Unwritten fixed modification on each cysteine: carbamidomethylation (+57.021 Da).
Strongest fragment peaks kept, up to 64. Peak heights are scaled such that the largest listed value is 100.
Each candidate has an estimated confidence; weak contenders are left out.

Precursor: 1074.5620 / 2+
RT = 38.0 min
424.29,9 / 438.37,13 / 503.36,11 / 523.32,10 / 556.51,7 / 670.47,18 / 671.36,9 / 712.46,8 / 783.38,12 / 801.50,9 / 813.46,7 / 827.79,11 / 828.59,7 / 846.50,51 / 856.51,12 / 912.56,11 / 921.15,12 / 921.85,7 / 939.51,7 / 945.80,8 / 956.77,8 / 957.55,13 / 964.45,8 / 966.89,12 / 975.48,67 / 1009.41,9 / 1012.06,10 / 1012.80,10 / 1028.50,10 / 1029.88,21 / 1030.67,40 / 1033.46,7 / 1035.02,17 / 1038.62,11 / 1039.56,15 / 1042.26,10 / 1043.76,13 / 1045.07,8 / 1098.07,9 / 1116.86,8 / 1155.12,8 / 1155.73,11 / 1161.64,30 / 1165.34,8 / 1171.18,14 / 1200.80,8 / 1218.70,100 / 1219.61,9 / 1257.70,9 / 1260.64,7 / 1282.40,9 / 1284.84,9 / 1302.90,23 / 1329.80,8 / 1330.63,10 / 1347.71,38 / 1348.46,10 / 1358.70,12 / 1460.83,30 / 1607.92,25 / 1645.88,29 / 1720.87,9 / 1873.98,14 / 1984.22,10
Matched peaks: y4 503.36, y7 +SQQ 846.50, y8 +E 975.48, y10 +SV 1161.64, y11 +G 1218.70, y12 +E 1347.71, y13 +L 1460.83, y14 +F 1607.92, y15 +I 1720.87, b8 801.50, b13 1302.90, b16 +SQQ 1645.88, b18 +DL 1873.98, y8-H2O 957.55, y12-H2O 1329.80, y12-NH3 1330.63, b6-H2O 523.32, b7-H2O 670.47, b9-H2O 912.56, b12-H2O 1155.73, b13-H2O 1284.84, b7-H2O 13C 671.36, y11 13C 1219.61
Match: VVGATIFLEGSVESQQDLQK
Probability correct: 99%
PTMs: none
Theoretical neutral mass: 2147.1110 Da
Precursor neutral mass: 2147.109 Da
Cleavage: one end was not made by the enzyme

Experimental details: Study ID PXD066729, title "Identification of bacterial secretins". Sample conditions: organism: Microcoleus autumnalis (Phormidium autumnale); material: cell envelope. Enzyme: trypsin. Acquisition details: instrument LTQ Orbitrap Elite, fragmentation CID. Fragment m/z values are accurate only to about 0.5.